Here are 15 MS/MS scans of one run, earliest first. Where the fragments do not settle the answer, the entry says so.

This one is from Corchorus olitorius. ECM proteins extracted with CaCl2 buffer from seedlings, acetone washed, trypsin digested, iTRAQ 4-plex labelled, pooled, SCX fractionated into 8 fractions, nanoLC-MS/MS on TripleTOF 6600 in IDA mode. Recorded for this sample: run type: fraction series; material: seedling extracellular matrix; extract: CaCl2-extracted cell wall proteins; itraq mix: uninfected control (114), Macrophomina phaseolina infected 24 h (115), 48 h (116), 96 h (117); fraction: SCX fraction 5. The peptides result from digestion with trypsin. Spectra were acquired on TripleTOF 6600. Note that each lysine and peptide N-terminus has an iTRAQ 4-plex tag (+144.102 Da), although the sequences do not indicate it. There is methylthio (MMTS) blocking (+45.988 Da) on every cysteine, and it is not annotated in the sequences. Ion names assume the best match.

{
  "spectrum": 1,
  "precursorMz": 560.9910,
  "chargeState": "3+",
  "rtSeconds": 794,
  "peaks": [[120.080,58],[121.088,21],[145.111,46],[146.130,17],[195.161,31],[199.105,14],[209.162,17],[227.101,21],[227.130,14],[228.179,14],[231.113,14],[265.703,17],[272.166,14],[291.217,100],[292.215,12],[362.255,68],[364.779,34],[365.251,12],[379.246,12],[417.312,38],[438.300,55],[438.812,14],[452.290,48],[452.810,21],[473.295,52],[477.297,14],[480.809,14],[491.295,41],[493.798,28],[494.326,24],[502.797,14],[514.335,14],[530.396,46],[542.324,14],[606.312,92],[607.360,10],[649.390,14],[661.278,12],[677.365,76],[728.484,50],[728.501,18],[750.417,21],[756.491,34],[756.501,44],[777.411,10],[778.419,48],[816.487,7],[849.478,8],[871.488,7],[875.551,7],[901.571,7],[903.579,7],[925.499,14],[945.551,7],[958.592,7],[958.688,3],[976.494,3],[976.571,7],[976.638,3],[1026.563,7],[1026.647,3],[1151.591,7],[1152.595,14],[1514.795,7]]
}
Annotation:
291.22  y1
362.26  y2
491.30  y3
606.31  y4
677.37  y5
778.42  y6
925.50  y7
1151.59  y9
417.31  b1
209.16  b1(2+)
530.40  b2
265.70  b2(2+)
756.49  b4
903.58  b5
452.29  b5(2+)
502.80  b6(2+)
473.30  y3-H2O
493.80  b6-H2O(2+)
728.50  a4
227.10  int PE
120.08  imm. F
145.11  cleaved tag
292.22  y1 M+1
Candidates, best first:
1. KLPEFTADEAK	99%
PTMs: only the fixed ones
Mass error: +3.1 ppm
Share of listed intensity explained: 59%
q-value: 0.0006
Protein: Glycoside hydrolase, family 1 (COLO4_04747, A0A1R3KSW2)
Residues: 215-225
Taxon: Corchorus olitorius
Order taken from the database: P3-E4

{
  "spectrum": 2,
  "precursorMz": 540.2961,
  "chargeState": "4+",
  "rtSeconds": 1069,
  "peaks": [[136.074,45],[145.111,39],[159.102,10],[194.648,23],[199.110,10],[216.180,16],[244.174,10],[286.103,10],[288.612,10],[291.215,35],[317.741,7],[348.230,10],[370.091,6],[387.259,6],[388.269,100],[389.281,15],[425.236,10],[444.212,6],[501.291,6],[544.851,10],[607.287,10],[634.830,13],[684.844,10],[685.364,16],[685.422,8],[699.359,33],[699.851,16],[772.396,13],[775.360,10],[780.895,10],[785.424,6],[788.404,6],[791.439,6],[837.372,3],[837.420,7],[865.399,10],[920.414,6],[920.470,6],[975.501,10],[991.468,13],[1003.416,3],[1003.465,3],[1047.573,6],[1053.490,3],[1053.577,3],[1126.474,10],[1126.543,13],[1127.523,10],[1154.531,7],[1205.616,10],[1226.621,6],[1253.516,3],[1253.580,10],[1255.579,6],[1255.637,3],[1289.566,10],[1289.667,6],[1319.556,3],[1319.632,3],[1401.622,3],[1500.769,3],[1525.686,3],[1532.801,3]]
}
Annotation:
291.22  y1
388.27  y2
244.17  b1
634.83  b10(2+)
699.36  b11(2+)
780.90  b12(2+)
1532.80  y12-NH3
772.40  b12-NH3(2+)
216.18  a1
136.07  imm. Y
145.11  cleaved tag
699.85  b11(2+) M+1
Candidates, best first:
1. VYTTSTSLRDEYPIPK	90%
PTMs: only the fixed ones
Mass error: -0.4 ppm
Share of listed intensity explained: 46%
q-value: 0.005
Protein: Multicopper oxidase, type 1 (COLO4_26051, A0A1R3HZ71)
Residues: 510-525
Taxon: Corchorus olitorius
Order taken from the database: Y2-D10, P13-I14

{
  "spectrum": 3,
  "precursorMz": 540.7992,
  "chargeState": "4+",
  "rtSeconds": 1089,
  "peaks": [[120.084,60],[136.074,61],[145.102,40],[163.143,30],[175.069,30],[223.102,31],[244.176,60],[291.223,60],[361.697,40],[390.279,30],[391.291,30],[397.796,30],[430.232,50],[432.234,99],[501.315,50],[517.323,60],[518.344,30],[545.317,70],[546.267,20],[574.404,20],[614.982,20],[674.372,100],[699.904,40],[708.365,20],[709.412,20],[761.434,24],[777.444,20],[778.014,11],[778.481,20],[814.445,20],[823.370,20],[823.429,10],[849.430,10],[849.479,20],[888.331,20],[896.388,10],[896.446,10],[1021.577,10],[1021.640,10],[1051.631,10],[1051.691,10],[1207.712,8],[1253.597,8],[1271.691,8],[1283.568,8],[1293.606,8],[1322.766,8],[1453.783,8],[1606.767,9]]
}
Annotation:
291.22  y1
390.28  y2
518.34  y3
778.48  y5
708.37  y9(2+)
244.18  b1
432.23  b3
545.32  b4
674.37  b5
501.32  y3-NH3
761.43  y5-NH3
517.32  y6-NH3(2+)
699.90  y9-NH3(2+)
814.45  b7-H2O
136.07  imm. Y
Candidates, best first:
1. VMGIEASYDKPYQVK	99%
PTMs: only the fixed ones
Mass error: +0.7 ppm
Share of listed intensity explained: 53%
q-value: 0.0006
Protein: Ribonuclease T2-like protein (COLO4_22358, A0A1R3IML4)
Residues: 152-166
Taxon: Corchorus olitorius
Order taken from the database: M2-G3, S7-K10, P11-Y12

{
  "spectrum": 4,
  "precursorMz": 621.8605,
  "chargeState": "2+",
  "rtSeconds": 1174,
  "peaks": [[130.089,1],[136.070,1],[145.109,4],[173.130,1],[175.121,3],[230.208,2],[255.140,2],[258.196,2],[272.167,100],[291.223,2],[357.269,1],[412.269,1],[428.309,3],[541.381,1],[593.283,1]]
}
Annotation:
175.12  y1
272.17  y2
258.20  b1
357.27  b2
428.31  b3
541.38  b4
255.14  y2-NH3
230.21  a1
145.11  cleaved tag
Candidates, best first:
1. IVAISLDDPR	99%
PTMs: only the fixed ones
Mass error: -3.0 ppm
Share of listed intensity explained: 94%
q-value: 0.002
Order taken from the database: S5-D8

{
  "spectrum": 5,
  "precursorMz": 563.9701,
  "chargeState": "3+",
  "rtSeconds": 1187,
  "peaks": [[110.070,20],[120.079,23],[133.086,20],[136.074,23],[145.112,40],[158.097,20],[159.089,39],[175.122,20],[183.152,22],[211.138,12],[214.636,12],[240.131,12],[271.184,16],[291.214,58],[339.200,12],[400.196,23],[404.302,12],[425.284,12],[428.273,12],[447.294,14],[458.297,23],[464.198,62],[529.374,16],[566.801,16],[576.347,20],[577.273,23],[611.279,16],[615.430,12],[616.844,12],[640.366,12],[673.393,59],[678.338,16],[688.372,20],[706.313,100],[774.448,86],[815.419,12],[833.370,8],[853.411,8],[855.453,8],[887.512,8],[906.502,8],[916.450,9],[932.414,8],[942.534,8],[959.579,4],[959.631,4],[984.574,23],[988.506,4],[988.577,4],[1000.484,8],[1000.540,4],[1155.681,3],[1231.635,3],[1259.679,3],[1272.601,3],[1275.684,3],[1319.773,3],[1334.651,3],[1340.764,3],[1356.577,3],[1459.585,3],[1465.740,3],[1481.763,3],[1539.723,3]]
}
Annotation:
175.12  y1
458.30  y4
673.39  y7
774.45  y8
887.51  y9
984.57  y10
464.20  b3
577.27  b4
706.31  b5
916.45  b7
158.10  y1-NH3
271.18  y2-NH3
400.20  b3-CH4SO
183.15  int PL-CO
211.14  int PL
Candidates, best first:
1. M(ox)GDIEPLTGSAGIIR	99%
PTMs: oxidation on M1
Mass error: -0.3 ppm
Share of listed intensity explained: 47%
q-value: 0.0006
Order taken from the database: M1-D3, G9-A11, G12-I14

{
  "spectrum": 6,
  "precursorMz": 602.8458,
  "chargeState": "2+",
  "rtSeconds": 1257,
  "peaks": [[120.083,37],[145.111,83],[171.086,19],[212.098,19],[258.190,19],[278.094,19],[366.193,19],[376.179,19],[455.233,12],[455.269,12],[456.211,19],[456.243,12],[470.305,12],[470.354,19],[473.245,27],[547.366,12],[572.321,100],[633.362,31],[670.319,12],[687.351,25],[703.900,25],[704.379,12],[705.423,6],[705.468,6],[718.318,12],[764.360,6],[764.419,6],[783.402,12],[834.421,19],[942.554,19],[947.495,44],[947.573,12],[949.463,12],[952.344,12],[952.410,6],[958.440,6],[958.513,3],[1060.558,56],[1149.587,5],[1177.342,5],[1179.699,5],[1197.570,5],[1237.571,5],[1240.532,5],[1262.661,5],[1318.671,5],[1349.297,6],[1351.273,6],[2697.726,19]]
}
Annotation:
376.18  y3
473.25  y4
572.32  y5
687.35  y6
834.42  y7
947.50  y8
258.19  b1
633.36  b4
455.23  y4-H2O
456.21  y4-NH3
670.32  y6-NH3
120.08  imm. F
145.11  cleaved tag
Candidates, best first:
1. ILFDVPNSR	99%
PTMs: only the fixed ones
Mass error: +3.1 ppm
Share of listed intensity explained: 51%
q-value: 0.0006
Order taken from the database: N7-R9

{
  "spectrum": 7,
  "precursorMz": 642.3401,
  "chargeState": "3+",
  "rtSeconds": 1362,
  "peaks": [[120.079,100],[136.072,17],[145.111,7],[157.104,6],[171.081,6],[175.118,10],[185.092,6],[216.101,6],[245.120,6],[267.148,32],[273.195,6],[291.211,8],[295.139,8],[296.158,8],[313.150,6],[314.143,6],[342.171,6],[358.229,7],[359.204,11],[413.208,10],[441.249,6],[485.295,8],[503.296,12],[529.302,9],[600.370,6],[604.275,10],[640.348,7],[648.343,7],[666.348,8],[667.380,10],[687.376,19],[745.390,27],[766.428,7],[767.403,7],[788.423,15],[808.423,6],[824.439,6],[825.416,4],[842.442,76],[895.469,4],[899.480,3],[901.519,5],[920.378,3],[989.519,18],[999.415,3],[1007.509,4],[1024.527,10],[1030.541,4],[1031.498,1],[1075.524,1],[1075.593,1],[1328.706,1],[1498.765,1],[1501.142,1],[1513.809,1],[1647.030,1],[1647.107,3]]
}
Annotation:
175.12  y1
359.20  y3
529.30  y5
600.37  y6
687.38  y7
788.42  y8
901.52  y9
1030.54  y10
503.30  b4
666.35  b5
767.40  b6
895.47  b7
1024.53  b8
245.12  y2-NH3
342.17  y3-NH3
413.21  y4-NH3
485.30  b4-H2O
648.34  b5-H2O
1007.51  b8-NH3
273.20  a2
145.11  cleaved tag
Candidates, best first:
1. GVTTYTQEITSAVAPSR	99%
PTMs: only the fixed ones
Mass error: -2.0 ppm
Share of listed intensity explained: 30%
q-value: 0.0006
Protein: Bet v I/Major latex protein domain-containing protein (COLO4_23298, A0A1R3IHE2)
Residues: 2-18
Taxon: Corchorus olitorius
Order taken from the database: G1-T4, V13-A14, P15-S16

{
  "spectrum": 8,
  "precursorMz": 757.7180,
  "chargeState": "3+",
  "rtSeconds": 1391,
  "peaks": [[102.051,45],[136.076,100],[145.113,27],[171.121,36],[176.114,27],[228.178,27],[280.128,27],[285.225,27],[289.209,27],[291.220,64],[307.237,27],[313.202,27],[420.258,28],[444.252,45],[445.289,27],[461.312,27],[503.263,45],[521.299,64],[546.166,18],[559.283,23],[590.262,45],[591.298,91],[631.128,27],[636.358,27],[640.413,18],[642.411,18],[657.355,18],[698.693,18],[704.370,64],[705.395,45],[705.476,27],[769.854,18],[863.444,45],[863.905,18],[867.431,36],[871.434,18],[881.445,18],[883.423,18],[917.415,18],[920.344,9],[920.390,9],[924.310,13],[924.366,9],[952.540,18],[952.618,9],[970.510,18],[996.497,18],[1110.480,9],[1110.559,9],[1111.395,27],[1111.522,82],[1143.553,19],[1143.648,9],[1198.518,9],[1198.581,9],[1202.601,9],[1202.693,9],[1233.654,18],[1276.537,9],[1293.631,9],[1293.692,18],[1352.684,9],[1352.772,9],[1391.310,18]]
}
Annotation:
291.22  y1
420.26  y2
521.30  y3
863.44  y6
444.25  b3
591.30  b4
704.37  b5
867.43  b6
996.50  b7
1111.52  b8
136.08  imm. Y
Candidates, best first:
1. GIEM(ox)IYEDPVTNIDTEK	99%
PTMs: oxidation on M4
Mass error: +4.0 ppm
Share of listed intensity explained: 37%
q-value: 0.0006
Protein: monodehydroascorbate reductase (NADH) (COLO4_08367, A0A1R3KGC0)
Residues: 137-153
Taxon: Corchorus olitorius
Order taken from the database: G1-E3, P9-T11, N12-D14

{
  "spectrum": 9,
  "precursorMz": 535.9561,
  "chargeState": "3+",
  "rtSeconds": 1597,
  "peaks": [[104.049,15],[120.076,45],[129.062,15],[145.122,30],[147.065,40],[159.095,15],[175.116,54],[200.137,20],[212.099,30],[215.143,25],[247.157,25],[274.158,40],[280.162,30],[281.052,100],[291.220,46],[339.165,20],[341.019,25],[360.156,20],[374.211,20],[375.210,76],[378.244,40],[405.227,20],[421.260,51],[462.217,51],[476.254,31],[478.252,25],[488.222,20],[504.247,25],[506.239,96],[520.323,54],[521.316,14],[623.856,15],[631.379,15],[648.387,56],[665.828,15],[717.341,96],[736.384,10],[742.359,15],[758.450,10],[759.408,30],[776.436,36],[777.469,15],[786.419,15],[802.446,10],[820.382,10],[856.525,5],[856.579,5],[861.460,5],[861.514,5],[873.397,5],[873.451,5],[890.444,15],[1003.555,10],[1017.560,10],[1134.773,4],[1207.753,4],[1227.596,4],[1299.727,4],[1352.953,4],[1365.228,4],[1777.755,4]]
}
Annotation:
175.12  y1
421.26  y3
520.32  y4
648.39  y5
776.44  y6
1003.56  y8
274.16  b1
375.21  b2
506.24  b3
717.34  b5
631.38  y5-NH3
759.41  y6-NH3
488.22  b3-H2O
478.25  a3
212.10  int PN
Candidates, best first:
1. ETMPNIQQVFVR	99%
PTMs: only the fixed ones
Mass error: -0.1 ppm
Share of listed intensity explained: 44%
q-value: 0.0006
Protein: glutamate synthase (ferredoxin) (COLO4_36598, A0A1R3G7J0)
Residues: 231-242
Taxon: Corchorus olitorius
Order taken from the database: F10-V11

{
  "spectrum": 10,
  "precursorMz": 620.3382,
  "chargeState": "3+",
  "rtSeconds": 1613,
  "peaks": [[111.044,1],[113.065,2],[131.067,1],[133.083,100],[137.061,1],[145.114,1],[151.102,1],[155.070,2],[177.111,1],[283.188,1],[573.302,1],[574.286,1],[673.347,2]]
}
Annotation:
573.30  y5
574.29  b5
673.35  b6
Candidates, best first:
1. EGGSVVALTGAVTPPGFR	60%

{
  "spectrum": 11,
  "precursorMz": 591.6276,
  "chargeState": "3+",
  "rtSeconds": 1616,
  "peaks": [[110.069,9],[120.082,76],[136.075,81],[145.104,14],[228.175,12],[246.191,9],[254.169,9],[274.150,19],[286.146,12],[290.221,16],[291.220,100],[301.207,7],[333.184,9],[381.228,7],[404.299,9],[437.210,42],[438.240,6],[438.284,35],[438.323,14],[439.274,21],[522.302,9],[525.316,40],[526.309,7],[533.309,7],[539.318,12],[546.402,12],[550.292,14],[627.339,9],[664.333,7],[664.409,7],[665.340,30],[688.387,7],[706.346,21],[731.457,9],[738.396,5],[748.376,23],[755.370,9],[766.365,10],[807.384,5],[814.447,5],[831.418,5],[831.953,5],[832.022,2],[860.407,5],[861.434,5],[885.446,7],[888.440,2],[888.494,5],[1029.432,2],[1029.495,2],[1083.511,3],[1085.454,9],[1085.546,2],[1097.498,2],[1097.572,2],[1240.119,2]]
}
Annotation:
291.22  y1
438.28  y2
525.32  y3
688.39  y4
860.41  y6
274.15  b1
437.21  b2
550.29  b3
665.34  b4
766.37  b5
1085.45  b8
748.38  b5-H2O
522.30  a3
120.08  imm. F
136.08  imm. Y
Candidates, best first:
1. EYIDTFDGYSFK	99%
PTMs: only the fixed ones
Mass error: +3.4 ppm
Share of listed intensity explained: 61%
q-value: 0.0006
Protein: Photosystem II PsbP, oxygen evolving complex (COLO4_05523, A0A1R3KQR6)
Residues: 119-130
Taxon: Corchorus olitorius
Order taken from the database: D7-G8

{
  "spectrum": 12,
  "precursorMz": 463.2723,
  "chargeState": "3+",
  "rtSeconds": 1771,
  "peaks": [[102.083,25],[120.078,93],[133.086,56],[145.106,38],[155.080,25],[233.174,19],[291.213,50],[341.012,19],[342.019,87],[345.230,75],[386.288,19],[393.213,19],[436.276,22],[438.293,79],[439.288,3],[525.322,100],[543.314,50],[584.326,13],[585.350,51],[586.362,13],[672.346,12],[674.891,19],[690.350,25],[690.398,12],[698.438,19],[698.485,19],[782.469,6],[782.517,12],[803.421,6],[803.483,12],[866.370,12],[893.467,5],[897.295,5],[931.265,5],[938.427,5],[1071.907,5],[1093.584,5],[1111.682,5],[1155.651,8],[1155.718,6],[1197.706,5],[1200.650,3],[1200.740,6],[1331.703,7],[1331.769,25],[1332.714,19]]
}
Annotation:
291.21  y1
438.29  y2
585.35  y3
698.44  y4
345.23  b2
543.31  b4
690.35  b5
803.42  b6
525.32  b4-H2O
672.35  b5-H2O
120.08  imm. F
145.11  cleaved tag
439.29  y2 M+1
586.36  y3 M+1
Candidates, best first:
1. SIPTM(ox)LFFK	99%
PTMs: oxidation on M5
Mass error: +9.1 ppm
Share of listed intensity explained: 55%
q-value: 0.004
Protein: Thioredoxin (COLO4_33803, A0A1R3GR96)
Residues: 151-159
Taxon: Corchorus olitorius
Order taken from the database: S1-I2, P3-T4

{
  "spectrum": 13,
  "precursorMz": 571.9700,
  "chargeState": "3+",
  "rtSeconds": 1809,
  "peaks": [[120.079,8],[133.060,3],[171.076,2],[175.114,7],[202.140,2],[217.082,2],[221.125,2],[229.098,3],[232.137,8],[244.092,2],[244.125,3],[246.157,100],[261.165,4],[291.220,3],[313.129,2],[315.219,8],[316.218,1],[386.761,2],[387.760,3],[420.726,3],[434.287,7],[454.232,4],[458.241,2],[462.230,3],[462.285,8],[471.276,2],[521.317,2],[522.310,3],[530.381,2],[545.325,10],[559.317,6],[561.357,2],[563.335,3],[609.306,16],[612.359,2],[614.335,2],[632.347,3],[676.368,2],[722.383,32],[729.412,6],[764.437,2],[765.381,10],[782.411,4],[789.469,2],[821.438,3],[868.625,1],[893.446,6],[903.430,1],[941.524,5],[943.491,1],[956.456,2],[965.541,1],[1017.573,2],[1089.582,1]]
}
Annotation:
175.11  y1
246.16  y2
462.23  y4
609.31  y5
722.38  y6
821.44  y7
315.22  b2
462.29  b3
563.34  b4
765.38  b6
893.45  b7
545.33  b4-H2O
632.35  b5-H2O
434.29  a3
217.08  int TD
244.09  int DQ
120.08  imm. F
316.22  b2 M+1
Candidates, best first:
1. GLFTSDQVLFTDAR	99%
PTMs: only the fixed ones
Mass error: +1.5 ppm
Share of listed intensity explained: 70%
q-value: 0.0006
Protein: Peroxidase (COLO4_11546, A0A1R3K4D7)
Residues: 243-256
Taxon: Corchorus olitorius
Order taken from the database: G1-L2, S5-D6, T11-D12

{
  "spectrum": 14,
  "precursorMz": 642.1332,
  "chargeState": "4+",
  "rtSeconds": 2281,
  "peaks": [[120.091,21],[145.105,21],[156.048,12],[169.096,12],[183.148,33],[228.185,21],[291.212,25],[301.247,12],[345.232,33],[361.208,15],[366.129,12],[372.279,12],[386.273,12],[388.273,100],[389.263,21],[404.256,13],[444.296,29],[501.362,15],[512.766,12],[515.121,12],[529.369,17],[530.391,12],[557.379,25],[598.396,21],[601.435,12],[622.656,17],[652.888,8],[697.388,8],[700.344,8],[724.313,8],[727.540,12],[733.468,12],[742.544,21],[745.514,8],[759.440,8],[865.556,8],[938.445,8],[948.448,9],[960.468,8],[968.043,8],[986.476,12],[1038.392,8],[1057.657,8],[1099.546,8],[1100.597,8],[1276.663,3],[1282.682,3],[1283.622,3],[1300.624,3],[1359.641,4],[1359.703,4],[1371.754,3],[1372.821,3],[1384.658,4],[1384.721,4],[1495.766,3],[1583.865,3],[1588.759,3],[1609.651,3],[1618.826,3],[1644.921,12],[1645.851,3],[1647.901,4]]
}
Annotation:
291.21  y1
388.27  y2
501.36  y3
598.40  y4
345.23  b2
444.30  b3
557.38  b4
1644.92  b13
Candidates, best first:
1. SLVLLKNGESADEPLLPLPK	90%
PTMs: only the fixed ones
Mass error: -4.6 ppm
Share of listed intensity explained: 32%
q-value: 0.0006
Protein: beta-glucosidase (COLO4_25348, A0A1R3I3A7)
Residues: 394-413
Taxon: Corchorus olitorius
Order taken from the database: S1-L2, L5-E13, P14-L16

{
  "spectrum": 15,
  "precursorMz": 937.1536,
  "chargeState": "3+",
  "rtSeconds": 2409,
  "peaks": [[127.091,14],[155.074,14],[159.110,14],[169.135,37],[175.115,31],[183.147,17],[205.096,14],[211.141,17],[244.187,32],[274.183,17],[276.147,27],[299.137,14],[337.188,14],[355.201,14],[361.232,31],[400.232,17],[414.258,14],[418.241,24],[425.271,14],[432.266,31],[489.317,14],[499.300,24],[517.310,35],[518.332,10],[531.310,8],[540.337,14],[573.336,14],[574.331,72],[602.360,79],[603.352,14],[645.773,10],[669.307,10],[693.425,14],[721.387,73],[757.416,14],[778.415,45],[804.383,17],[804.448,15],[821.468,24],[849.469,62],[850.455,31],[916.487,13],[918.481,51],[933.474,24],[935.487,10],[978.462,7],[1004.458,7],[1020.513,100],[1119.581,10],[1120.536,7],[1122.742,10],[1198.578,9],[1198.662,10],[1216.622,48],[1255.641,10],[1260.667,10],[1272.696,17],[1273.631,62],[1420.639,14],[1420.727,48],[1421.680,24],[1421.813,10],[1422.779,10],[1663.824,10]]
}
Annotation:
175.12  y1
274.18  y2
361.23  y3
432.27  y4
531.31  y5
602.36  y6
804.45  y8
933.47  y9
1020.51  y10
1119.58  y11
1216.62  y12
1273.63  y13
1420.73  y14
1663.82  y17
244.19  b1
418.24  b3
517.31  b4
574.33  b5
721.39  b6
778.42  b7
849.47  b8
414.26  y4-H2O
1198.58  y12-H2O
1255.64  y13-H2O
400.23  b3-H2O
499.30  b4-H2O
918.48  b9-H2O
1272.70  b13-H2O
489.32  a4
821.47  a8
183.15  int PL-CO
205.10  int GF
211.14  int PL
355.20  int SPLG
Candidates, best first:
1. VSSVGFGASPLGSVFGPVSESDAVASVR	99%
PTMs: only the fixed ones
Mass error: -0.9 ppm
Share of listed intensity explained: 72%
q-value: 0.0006
Protein: Aldo/keto reductase (COLO4_17842, A0A1R3JBB9)
Residues: 18-45
Taxon: Corchorus olitorius
Order taken from the database: S9-L11, G12-V14, S21-D22